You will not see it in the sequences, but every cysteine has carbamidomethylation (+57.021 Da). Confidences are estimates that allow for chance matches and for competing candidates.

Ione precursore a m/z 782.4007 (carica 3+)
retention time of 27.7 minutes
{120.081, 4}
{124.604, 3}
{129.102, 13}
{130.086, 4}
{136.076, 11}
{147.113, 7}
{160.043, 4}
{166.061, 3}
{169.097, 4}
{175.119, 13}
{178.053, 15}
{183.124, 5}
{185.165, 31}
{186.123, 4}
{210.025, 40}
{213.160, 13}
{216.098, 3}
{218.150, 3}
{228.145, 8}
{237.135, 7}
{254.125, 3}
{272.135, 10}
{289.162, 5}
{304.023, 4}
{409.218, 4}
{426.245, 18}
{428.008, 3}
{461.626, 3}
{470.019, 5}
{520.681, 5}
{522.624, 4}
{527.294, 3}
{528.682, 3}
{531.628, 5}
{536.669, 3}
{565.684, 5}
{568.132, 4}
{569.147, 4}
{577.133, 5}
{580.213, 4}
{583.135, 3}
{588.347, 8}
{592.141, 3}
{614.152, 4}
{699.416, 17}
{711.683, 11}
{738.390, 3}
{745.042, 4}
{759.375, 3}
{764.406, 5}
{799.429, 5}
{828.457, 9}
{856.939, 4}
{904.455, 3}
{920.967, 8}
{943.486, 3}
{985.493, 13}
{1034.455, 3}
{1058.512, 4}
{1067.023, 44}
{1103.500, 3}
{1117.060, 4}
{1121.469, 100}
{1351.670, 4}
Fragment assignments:
175.119	y1
289.162	y2
699.416	y6
828.457	y7
943.486	y8
799.429	y13(2+)
856.939	y14(2+)
920.967	y15(2+)
1067.023	y17(2+)
711.683	y17(3+)
213.160	b2
904.455	b7
759.375	b12(2+)
272.135	y2-NH3
1058.512	y17-NH3(2+)
185.165	a2
136.076	imm(Y)
Candidate: LVYEQDRPLKCDEPILSNR
Certainty: 99%
Molecular formula: C101H165N29O33S | Theoretical neutral mass: 2344.1845 Da | Precursor mass error: -1.8 ppm | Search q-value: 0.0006 | Protein: Phosphatidylethanolamine-binding protein 1 (PEBP1, P30086) | Organism: Homo sapiens | Observed mass: 2344.180 Da | Residues whose order the peaks leave open: L1-V2, Y3-E4, P8-C11, P14-S17

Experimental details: The origin of the sample is Homo sapiens. Experimental condition: material: oocyte (single cell); time: germinal vesicle stage; treatment: none (immature). The peptides come from proteins digested with trypsin. Fragment spectra were generated by HCD and measured on Q Exactive HF.